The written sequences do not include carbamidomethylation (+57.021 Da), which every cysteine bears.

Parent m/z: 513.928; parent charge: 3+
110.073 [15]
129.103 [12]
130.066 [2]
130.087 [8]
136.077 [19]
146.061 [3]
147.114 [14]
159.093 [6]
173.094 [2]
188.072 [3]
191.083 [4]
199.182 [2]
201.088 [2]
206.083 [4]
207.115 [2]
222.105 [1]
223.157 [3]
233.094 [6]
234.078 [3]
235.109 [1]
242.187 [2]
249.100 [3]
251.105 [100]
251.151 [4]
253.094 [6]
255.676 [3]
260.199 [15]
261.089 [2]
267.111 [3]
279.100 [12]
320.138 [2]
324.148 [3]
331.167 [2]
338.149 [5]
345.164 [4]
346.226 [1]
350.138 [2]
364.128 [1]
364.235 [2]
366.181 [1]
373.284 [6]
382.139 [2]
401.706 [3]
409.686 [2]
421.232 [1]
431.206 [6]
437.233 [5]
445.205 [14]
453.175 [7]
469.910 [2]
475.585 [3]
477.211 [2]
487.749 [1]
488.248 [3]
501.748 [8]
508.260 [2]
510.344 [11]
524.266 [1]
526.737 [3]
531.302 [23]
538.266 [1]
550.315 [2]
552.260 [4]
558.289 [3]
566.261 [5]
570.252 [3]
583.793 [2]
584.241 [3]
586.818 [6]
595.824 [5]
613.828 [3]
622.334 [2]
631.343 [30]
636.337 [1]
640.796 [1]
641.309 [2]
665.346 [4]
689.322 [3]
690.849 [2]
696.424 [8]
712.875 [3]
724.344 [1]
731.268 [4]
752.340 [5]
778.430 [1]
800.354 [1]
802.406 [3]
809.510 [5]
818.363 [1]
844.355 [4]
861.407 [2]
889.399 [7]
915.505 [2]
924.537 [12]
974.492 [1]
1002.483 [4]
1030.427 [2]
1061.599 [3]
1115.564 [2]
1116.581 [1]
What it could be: {"DYAEHDLWHIIK": 0.99}
Intensity explained: 73%
Bonds covered: 11 of 11
Neutral mass: 1538.762 Da
Residues the ladder does not order: none
Peak annotations: immonium H 110.073, y1-H2O 129.103, y1-NH3 130.087, immonium Y 136.077, y1 147.114, immonium W 159.093, AE-CO internal 173.094, AE internal 201.088, YA-CO internal 207.115, HI-CO internal 223.157, YA internal 235.109, y2-H2O 242.187, EH-H2O internal 249.100, a2 251.105, HI internal 251.151, HD internal 253.094, y4^2 255.676, y2 260.199, b2-H2O 261.089, EH internal 267.111, b2 279.100, AEH-H2O internal 320.138, WH internal 324.148, AEH internal 338.149, b3 350.138, EHD-H2O internal 364.128, HII internal 364.235, HDL internal 366.181, y3 373.284, EHD internal 382.139, y10^3 421.232, LWH internal 437.233, AEHD internal 453.175, y11^3 475.585, y4 510.344, y8^2 531.302, LWHI internal 550.315, HDLW internal 552.260, y9-H2O^2 586.818, y9^2 595.824, y10-H2O^2 622.334, y10^2 631.343, b10^2 640.796, y5 696.424, y11^2 712.875, b6 731.268, y6 809.510, b7 844.355, y7 924.537, b8 1030.427, y8 1061.599

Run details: Sample from Homo sapiens. Fragmentation technique: HCD.